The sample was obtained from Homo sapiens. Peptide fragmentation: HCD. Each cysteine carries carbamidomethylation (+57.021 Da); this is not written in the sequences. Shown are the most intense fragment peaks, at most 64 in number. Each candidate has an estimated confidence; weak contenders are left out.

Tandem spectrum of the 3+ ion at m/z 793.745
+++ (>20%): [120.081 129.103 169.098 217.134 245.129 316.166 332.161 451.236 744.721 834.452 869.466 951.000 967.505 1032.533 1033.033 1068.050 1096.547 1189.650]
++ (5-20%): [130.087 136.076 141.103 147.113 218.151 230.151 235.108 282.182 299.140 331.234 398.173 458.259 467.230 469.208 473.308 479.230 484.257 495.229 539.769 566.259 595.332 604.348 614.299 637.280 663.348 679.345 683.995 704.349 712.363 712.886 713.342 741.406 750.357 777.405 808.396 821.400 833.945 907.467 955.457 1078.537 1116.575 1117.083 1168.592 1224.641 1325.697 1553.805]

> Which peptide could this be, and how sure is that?
FPAYYAIEVTKEPEHMAALAK (99%)

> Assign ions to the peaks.
120.081 immonium F
129.103 y1-H2O
130.087 y1-NH3
136.076 immonium Y
141.103 int. PA-CO
147.113 y1
169.098 int. PA
217.134 a2
218.151 y2
230.151 int. TK
235.108 int. AY
245.129 b2
316.166 b3
331.234 y3
332.161 int. PAY
398.173 int. AYY
451.236 a4
458.259 int. EVTK
469.208 int. AYYA
473.308 y5
479.230 b4
484.257 y9 2+
539.769 y10-H2O 2+
566.259 int. PAYYA
604.348 y6
637.280 int. PEHMAA
663.348 y12 2+
679.345 int. PAYYAI
712.886 y13 2+
741.406 y7
744.721 y20 3+
777.405 y14 2+
833.945 y15 2+
834.452 y15 2+ isotope
869.466 y16 2+
951.000 y17 2+
955.457 b8
967.505 y9
1032.533 y18 2+
1033.033 y18 2+ isotope
1068.050 y19 2+
1078.537 y10-H2O
1096.547 y10
1116.575 y20 2+
1117.083 y20 2+ isotope
1224.641 y11
1325.697 y12
1553.805 y14